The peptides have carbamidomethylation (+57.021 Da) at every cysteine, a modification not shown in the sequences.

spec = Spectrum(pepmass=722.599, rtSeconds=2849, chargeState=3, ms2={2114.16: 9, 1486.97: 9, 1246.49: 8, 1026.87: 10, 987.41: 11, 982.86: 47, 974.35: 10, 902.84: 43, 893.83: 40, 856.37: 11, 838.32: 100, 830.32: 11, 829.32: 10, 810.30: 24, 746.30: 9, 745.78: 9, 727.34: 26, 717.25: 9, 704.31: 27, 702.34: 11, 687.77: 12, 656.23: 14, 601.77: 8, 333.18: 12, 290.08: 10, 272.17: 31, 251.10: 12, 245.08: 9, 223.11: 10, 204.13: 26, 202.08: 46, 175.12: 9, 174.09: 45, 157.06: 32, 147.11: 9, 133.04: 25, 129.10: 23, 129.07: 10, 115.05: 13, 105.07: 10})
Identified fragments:
ion	m/z
y1-H2O	129.10
imm C(cam)	133.04
y1	147.11
a2	174.09
b2	202.08
y2	204.13
internal ED	245.08
internal CE	290.08
y3	333.18
y11(2+)	687.77
y6	727.34
y14-H2O(2+)	829.32
y14(2+)	838.32
y7	856.37
y15-H2O(2+)	893.83
y15(2+)	902.84
y16-NH3(2+)	974.35
y16(2+)	982.86
y8	987.41
Interpretation: NSCEGEDEEEMEHQEEGK
Est. probability: 0.99
Modified residues: only the fixed ones
Elemental formula: C82H124N24O41S2
Theoretical neutral mass: 2164.7797 Da
Order not fixed by the main ion series: N1-S2, G5-D7, H13-E15

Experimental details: The specimen is from Homo sapiens. Conditions of this sample: material: colorectal tissue, microdissected cells (FFPE); clinical group: adenoma. The enzyme used for digestion was trypsin. Fragmentation technique: HCD.